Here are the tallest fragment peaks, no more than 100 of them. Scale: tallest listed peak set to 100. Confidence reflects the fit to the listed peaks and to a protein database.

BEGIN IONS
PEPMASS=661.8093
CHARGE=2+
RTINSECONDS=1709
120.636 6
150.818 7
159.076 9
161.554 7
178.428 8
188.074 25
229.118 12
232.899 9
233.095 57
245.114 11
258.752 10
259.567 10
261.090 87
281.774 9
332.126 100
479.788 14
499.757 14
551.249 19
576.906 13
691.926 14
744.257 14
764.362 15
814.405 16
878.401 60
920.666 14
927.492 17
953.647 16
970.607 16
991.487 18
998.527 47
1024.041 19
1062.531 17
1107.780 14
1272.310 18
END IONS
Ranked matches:
* MEALNNVM[+15.9949]QEK [99%]
Calculated mass: 1321.6006 Da
Intensity explained: 61%
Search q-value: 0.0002
Protein: Reductase (THSYN_22510, A0A2K8UD03)
Location: 441-451
Species: Candidatus Thiodictyon
Precursor neutral mass: 1321.604 Da
Fragment annotation:
mz,ion
332.13,b3
261.09,b2
878.40,y7
233.10,a2
998.53,y9-CH4SO
551.25,y4
991.49,y8
927.49,y8-CH4SO
1062.53,y9
814.41,y7-CH4SO
764.36,y6

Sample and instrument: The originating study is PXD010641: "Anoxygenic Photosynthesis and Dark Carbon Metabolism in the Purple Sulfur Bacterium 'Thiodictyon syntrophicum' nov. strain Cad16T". The sample was taken from Candidatus Thiodictyon syntrophicum str. Cad16. Recorded for this sample: strain: Cad16T; genome: GCA_002813775.1; material: cells from in situ dialysis bag culture; medium: autotrophic Pfennig's medium II; setting: Lake Cadagno chemocline, in situ. Protein cleavage by trypsin. Spectra were acquired by HCD fragmentation; the instrument was Q Exactive.